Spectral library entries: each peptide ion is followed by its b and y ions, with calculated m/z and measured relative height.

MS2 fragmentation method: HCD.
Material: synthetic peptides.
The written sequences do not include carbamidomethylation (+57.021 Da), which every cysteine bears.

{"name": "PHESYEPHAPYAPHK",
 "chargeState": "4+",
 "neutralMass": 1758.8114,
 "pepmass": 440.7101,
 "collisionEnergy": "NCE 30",
 "peak_mz": [147.113, 191.116, 235.119, 284.172, 339.847, 356.692, 364.162, 381.224, 437.216, 451.194, 452.262, 460.741, 466.226, 489.209, 509.267, 524.728, 573.254, 654.786, 712.378, 743.299, 783.415],
 "rel_int": [190, 337, 999, 230, 233, 104, 213, 808, 223, 190, 189, 104, 67, 279, 324, 628, 250, 376, 200, 168, 89],
 "ion": ["y(1)", "y(3)++", "b(2)", "y(2)", "y(9)+++", "y(6)++", "b(3)", "y(3)", "y(11)+++", "b(4)", "y(4)", "y(8)++", "y(12)+++", "b(8)++", "y(9)++", "b(9)++", "b(10)++", "b(11)++", "y(6)", "b(6)", "y(7)"]}

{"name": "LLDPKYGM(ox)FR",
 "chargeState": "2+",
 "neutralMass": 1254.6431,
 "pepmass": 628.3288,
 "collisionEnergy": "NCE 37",
 "peak_mz": [175.119, 227.175, 342.202, 409.205, 457.731, 526.244, 689.308, 817.403, 914.455, 1029.482],
 "rel_int": [999, 182, 150, 215, 630, 258, 772, 238, 336, 90],
 "ion": ["y(1)", "b(2)", "b(3)", "y(6)++", "y(7)++", "y(4)", "y(5)", "y(6)", "y(7)", "y(8)"]}

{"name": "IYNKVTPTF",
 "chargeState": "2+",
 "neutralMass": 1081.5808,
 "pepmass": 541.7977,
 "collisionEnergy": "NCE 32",
 "peak_mz": [166.086, 267.134, 277.155, 360.208, 364.187, 391.198, 408.734, 459.258, 465.234, 485.256, 519.293, 564.303, 618.361, 692.398, 719.409, 806.441, 816.461, 917.509, 969.504],
 "rel_int": [826, 329, 387, 11, 823, 141, 88, 41, 475, 12, 134, 34, 285, 191, 532, 999, 45, 131, 574],
 "ion": ["y(1)", "y(2)", "b(2)", "b(6)++", "y(3)", "b(3)", "b(7)++", "b(8)++", "y(4)", "y(8)++", "b(4)", "y(5)", "b(5)", "y(6)", "b(6)", "y(7)", "b(7)", "b(8)", "y(8)"]}

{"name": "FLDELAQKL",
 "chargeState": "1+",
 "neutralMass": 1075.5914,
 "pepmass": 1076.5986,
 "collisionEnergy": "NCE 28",
 "peak_mz": [260.197, 376.187, 388.255, 459.293, 505.229, 572.377, 618.313, 689.350, 701.419, 816.446, 817.409, 945.504],
 "rel_int": [410, 469, 384, 873, 999, 312, 815, 943, 510, 379, 911, 401],
 "ion": ["y(2)", "b(3)", "y(3)", "y(4)", "b(4)", "y(5)", "b(5)", "b(6)", "y(6)", "y(7)", "b(7)", "b(8)"]}